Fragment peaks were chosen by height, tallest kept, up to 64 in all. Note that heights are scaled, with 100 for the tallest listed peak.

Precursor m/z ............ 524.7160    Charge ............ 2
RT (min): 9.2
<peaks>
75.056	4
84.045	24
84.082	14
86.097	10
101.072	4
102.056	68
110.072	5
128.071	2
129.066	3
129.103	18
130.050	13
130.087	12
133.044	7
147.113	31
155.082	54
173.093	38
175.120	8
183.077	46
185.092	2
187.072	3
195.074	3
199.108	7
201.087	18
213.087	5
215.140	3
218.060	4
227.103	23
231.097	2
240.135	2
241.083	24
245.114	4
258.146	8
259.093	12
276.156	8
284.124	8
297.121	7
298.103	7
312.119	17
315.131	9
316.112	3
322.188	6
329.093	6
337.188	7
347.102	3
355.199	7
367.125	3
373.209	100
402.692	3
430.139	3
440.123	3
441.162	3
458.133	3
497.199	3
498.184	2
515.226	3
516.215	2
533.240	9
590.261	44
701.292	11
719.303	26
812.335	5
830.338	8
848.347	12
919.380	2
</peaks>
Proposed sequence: EAEEGC[Carbamidomethyl]PEK 0.99
Modified residues: carbamidomethylation on C6
Calculated mass: 1047.4179 Da
Precursor error: -0.4 ppm
Matched intensity: 76%
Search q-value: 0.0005
Protein: 17S U2 SnRNP complex component HTATSF1 (HTATSF1, O43719)
Protein positions: 457-465
Order not fixed by the main ion series: none
Fragment matches: y3 (373.21) | a1 (102.06) | b2-H2O (183.08) | y5 (590.26) | a2 (173.09) | y1 (147.11) | y6 (719.30) | immonium E-H2O (84.05) | int(EE-H2O) (241.08) | int(PE) (227.10) | b2 (201.09) | y1-H2O (129.10) | b3-H2O (312.12) | immonium K-NH3 (84.08) | y1-NH3 (130.09) | int(EE) (259.09) | y7 (848.35) | y6-H2O (701.29) | y4 (533.24) | y2 (276.16) | y7-H2O (830.34) | y2-H2O (258.15) | y3-H2O (355.20) | immonium C(cam) (133.04) | int(PE-CO) (199.11) | int(EGC[Carbamidomethyl]-H2O) (329.09) | int(GC[Carbamidomethyl]) (218.06) | y4-H2O (515.23) | int(EGC[Carbamidomethyl]) (347.10) | b4-H2O (441.16) | int(EG) (187.07) | y8 (919.38) | y4-NH3 (516.22) | int(EE-CO) (231.10) | b5-H2O (498.18)

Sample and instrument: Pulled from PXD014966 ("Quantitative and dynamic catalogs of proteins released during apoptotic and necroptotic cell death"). Species of origin: Homo sapiens. Recorded for this sample: treatment: vehicle (DMSO); time: 7 h; method: label-free. Proteolytic enzyme: trypsin. The peptide ions were fragmented by HCD.